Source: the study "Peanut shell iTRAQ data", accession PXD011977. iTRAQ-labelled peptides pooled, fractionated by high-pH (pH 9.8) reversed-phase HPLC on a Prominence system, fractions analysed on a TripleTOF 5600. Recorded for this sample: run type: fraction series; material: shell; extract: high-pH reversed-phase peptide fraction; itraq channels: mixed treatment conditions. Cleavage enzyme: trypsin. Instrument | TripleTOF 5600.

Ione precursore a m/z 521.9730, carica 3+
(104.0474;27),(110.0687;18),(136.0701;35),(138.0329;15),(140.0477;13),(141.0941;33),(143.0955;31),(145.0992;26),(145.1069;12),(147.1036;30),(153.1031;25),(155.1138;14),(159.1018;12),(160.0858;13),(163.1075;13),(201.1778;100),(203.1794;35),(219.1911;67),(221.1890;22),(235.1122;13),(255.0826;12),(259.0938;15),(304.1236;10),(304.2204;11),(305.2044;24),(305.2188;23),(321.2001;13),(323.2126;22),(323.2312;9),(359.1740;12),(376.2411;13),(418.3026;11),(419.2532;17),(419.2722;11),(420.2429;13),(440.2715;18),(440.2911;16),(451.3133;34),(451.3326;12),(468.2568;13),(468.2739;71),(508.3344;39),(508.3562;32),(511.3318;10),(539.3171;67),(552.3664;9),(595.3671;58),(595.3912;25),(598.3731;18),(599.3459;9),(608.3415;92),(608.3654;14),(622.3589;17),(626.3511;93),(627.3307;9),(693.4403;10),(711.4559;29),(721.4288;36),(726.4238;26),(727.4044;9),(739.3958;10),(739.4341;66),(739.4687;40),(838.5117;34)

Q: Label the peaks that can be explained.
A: 451.3133 y1 +K[iTRAQ8plex], 508.3344 y2 +G, 595.3671 y3 +S, 726.4238 y4 +M, 468.2739 b1 +[iTRAQ8plex]-Y, 539.3171 b2 +A, 626.3511 b3 +S, 739.4341 b4 +L, 838.5117 b5 +V, 608.3415 b3-H2O, 721.4288 b4-H2O, 440.2911 a1

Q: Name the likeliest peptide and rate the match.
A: [iTRAQ8plex]-YASLVMSGK[iTRAQ8plex]
Certainty: 99%

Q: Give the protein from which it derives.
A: Carbamoyl phosphate synthase arginine-specific large chain, chloroplastic (Ahy_A03g016899, A0A445E4R0), residues 965 to 973 (other genes whose proteins hold it: 3).

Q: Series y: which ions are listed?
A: y1, y2, y3 and y4.

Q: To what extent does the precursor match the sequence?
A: From the calculated m/z, 521.9723, an error of +1.3 ppm follows.

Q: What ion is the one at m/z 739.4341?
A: What appears at m/z 739.4341 is b4, namely the first 4 residues (YASL), charge 1+.